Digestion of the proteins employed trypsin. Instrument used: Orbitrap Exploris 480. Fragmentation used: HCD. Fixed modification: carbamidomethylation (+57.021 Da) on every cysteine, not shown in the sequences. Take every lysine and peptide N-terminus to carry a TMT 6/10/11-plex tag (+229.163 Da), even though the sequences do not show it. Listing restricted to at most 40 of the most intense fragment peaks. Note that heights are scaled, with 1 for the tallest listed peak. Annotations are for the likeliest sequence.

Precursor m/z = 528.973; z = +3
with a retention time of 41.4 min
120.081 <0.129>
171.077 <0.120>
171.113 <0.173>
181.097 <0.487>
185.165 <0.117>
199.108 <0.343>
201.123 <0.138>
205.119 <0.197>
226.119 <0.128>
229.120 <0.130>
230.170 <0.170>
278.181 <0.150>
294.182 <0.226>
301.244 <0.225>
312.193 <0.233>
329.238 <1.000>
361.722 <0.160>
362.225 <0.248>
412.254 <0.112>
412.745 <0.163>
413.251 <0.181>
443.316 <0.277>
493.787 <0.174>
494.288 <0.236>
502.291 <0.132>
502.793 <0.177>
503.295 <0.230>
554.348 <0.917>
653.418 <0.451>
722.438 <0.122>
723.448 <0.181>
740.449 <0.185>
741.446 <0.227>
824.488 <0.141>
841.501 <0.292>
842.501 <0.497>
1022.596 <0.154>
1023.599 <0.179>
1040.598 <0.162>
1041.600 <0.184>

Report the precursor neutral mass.
M = (m/z − 1.00728) × 3 = 1583.897 Da.

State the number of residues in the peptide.
Length: 13 residues.

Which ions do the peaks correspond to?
{"y2": 205.119, "tag ion": 230.170, "int(PTL-H2O)": 294.182, "a1": 301.244, "int(PTL)": 312.193, "b1": 329.238, "b3": 554.348, "b4": 653.418, "b5-H2O": 722.438, "b5": 740.449, "b6": 841.501}

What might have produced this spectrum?
VPQVSTPTLVEVS
Conf.: very strong, 99%

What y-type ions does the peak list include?
y2.

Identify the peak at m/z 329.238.
For m/z 329.238, the assignment is b1: the first residue (V), charge 1+.

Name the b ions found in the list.
b1, b3, b4, b5 and b6.